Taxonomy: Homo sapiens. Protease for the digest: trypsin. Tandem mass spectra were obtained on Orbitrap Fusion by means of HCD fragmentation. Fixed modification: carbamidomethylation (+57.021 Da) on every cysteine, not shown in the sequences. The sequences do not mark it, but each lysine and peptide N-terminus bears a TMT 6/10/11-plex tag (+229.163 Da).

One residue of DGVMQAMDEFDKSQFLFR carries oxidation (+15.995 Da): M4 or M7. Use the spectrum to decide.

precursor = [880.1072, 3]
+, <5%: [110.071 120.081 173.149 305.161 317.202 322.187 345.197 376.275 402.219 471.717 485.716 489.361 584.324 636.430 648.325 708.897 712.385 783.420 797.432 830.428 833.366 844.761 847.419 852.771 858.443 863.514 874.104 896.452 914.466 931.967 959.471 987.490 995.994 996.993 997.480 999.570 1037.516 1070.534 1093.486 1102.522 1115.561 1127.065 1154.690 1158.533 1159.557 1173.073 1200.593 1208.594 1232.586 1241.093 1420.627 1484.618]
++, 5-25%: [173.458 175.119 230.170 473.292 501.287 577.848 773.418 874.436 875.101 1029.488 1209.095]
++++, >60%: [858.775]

The peptide is DGVM[Oxidation]QAMDEFDKSQFLFR; the site is M4. The evidence from b4+ at 648.325, y13++ at 931.967 and y14++ at 995.994 fits M4 and not M7.

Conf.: 99%
Identified fragments: 858.775 [precursor-CH4SO+++], 577.848 [y7++], 473.292 [a3+], 773.418 [y10++], 230.170 [tag ion], 175.119 [y1+], 1029.488 [b8-CH4SO+], 501.287 [b3+], 874.436 [precursor-NH3+++], 345.197 [b1+], 1420.627 [b11-CH4SO+], 708.897 [y9++], 712.385 [b5-CH4SO+], 987.490 [y14-NH3++], 874.104 [precursor-H2O+++], 120.081 [imm(F)], 783.420 [b6-CH4SO+], 797.432 [y6+], 305.161 [y2-NH3+], 931.967 [y13++], 995.994 [y14++], 1093.486 [b8+], 1154.690 [y7+], 402.219 [b2+], 648.325 [b4+], 896.452 [y12++], 584.324 [b4-CH4SO+], 317.202 [a1+], 847.419 [b6+], 1484.618 [b11+], 914.466 [b7-CH4SO+], 322.187 [y2+], 1158.533 [b9-CH4SO+], 1102.522 [b15++]